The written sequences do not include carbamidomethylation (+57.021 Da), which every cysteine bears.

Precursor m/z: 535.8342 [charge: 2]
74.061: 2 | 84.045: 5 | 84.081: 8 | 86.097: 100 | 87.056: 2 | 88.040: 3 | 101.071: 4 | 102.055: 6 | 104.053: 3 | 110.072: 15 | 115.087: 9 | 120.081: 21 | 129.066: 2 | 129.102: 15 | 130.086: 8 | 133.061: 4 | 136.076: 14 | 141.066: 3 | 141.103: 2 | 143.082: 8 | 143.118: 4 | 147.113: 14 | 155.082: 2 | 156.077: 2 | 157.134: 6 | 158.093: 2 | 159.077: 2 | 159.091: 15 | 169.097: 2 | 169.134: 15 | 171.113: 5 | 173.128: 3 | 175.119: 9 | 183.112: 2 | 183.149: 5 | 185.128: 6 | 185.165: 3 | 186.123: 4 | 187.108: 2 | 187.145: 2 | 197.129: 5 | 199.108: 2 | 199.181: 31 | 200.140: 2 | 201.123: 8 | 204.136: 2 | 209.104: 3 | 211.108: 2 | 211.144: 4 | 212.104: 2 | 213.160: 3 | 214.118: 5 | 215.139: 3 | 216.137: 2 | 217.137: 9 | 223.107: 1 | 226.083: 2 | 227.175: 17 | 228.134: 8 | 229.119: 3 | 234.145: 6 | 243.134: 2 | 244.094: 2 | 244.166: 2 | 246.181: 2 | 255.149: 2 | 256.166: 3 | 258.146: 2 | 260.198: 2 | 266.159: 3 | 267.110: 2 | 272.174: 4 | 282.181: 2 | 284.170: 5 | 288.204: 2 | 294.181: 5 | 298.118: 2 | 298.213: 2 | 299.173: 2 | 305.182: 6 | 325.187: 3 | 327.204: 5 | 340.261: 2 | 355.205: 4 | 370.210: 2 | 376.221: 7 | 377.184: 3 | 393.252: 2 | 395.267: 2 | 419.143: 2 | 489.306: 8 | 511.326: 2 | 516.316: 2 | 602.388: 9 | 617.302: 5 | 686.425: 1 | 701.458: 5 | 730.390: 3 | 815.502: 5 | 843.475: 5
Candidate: AALNVILAASK - 99%
Chemical formula: C48H87N13O14 | Monoisotopic mass: 1069.6495 Da | Error: +4.0 ppm | Backbone bonds with an ion: 9 of 10 | Protein's organism: Caenorhabditis elegans | Precursor neutral mass: 1069.654 Da | Order not shown by the fragments: none
Fragment ions: 86.097 [L/I immonium]; 129.102 [y(1)-H2O+]; 147.113 [y(1)+]; 115.087 [a(2)+]; 602.388 [y(6)+]; 143.082 [b(2)+]; 84.081 [K-NH3 immonium]; 130.086 [y(1)-NH3+]; 489.306 [y(5)+]; 376.221 [y(4)+]; 305.182 [y(3)+]; 234.145 [y(2)+]; 701.458 [y(7)+]; 815.502 [y(8)+]; 327.204 [internal-LNV]; 256.166 [b(3)+]; 87.056 [N immonium]; 370.210 [b(4)+]; 216.137 [y(2)-H2O+]; 298.213 [internal-ILA]; 299.173 [internal-ALN]

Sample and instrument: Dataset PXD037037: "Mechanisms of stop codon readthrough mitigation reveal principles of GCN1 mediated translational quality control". Organisms in this study: Caenorhabditis elegans and Homo sapiens. Proteolysis was carried out with trypsin. The instrument in this experiment was Q Exactive HF; ions were fragmented by HCD.